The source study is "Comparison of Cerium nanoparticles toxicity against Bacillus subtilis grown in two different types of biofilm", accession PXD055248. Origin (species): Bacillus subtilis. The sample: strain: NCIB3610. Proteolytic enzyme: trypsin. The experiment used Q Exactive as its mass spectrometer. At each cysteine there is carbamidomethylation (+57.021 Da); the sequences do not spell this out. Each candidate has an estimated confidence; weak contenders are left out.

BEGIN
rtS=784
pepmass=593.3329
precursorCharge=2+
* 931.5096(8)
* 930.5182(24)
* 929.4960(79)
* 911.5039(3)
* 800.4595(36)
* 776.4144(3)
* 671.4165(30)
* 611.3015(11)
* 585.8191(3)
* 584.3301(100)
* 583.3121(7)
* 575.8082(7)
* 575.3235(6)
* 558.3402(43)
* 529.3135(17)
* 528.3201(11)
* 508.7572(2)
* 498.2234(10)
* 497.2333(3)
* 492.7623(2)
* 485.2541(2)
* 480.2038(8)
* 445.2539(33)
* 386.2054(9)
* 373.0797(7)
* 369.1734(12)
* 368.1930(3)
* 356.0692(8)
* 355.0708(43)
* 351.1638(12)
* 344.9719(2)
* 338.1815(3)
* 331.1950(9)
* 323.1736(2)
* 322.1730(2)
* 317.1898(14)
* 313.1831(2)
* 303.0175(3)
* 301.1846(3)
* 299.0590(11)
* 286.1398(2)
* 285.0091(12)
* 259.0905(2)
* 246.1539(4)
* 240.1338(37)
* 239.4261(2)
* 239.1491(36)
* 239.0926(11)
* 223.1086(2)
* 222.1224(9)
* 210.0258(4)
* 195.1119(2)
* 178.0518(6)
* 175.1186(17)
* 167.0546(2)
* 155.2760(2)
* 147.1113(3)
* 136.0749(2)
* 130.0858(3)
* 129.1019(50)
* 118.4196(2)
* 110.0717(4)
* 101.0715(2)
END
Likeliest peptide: QKEEIIQAAR (99%)
Mods: none; Calculated mass: 1184.6513 Da; Cleavages seen: 9 of 9; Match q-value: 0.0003; From protein: ATP synthase subunit b (atpF, P37814); Organism: Bacillus subtilis; Neutral mass: 1184.651 Da; Order not fixed by the main ion series: none
Ions assigned: 101.0715: a1 | 175.1186: y1 | 239.1491: b2-H2O | 240.1338: b2-NH3 | 246.1539: y2 | 259.0905: internal EE | 317.1898: y3 | 368.1930: b3-H2O | 369.1734: b3-NH3 | 386.2054: b3 | 445.2539: y4 | 497.2333: b4-H2O | 498.2234: b4-NH3 | 529.3135: y9 2+ | 558.3402: y5 | 584.3301: precursor-H2O 2+ | 611.3015: b5-NH3 | 671.4165: y6 | 800.4595: y7 | 911.5039: y8-H2O | 929.4960: y8